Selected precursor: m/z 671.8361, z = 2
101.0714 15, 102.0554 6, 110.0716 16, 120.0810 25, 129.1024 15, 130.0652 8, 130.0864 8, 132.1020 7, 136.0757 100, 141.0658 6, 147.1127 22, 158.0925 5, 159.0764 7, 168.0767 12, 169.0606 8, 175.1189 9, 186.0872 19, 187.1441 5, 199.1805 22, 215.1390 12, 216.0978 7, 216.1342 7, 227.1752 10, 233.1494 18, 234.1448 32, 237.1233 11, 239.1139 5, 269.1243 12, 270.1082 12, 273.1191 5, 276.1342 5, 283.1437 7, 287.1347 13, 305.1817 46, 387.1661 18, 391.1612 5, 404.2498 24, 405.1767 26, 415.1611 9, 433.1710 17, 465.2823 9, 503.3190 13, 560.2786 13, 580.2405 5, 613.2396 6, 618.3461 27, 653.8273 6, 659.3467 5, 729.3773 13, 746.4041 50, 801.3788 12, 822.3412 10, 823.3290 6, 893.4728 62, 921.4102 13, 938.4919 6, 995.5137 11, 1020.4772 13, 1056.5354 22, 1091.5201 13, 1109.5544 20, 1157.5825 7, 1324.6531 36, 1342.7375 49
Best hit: QGTYFQDVVASK
How sure: 99%
Lower-ranked matches: none
PTMs: none; Chemical formula: C60H91N15O20; Theoretical neutral mass: 1341.6565 Da; Intensity explained: 64%; Bond coverage: 10 of 11; Measured neutral mass: 1341.658 Da
Assigned peaks:
a1: 101.0714
immonium F: 120.0810
y1-18: 129.1024
y1-17: 130.0864
immonium Y: 136.0757
internal-GT-18: 141.0658
y1: 147.1127
a2: 158.0925
internal-GT: 159.0764
b2-18: 168.0767
b2-17: 169.0606
b2: 186.0872
y2-18: 216.1342
y2: 234.1448
b3-18: 269.1243
b3-17: 270.1082
internal-FQ: 276.1342
b3: 287.1347
y3: 305.1817
internal-FQD: 391.1612
y4: 404.2498
b4-17: 433.1710
y5: 503.3190
b5-17: 580.2405
y6: 618.3461
y7-17: 729.3773
y7: 746.4041
b7-18: 822.3412
b7-17: 823.3290
y8: 893.4728
b8-18: 921.4102
b9-18: 1020.4772
y9: 1056.5354
b10-18: 1091.5201
y10: 1157.5825

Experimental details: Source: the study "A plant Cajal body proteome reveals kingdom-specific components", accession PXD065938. Organism(s): Nicotiana benthamiana. Cleavage enzyme: trypsin. Processing: isotope clusters collapsed and converted to charge 1; other peaks left as measured.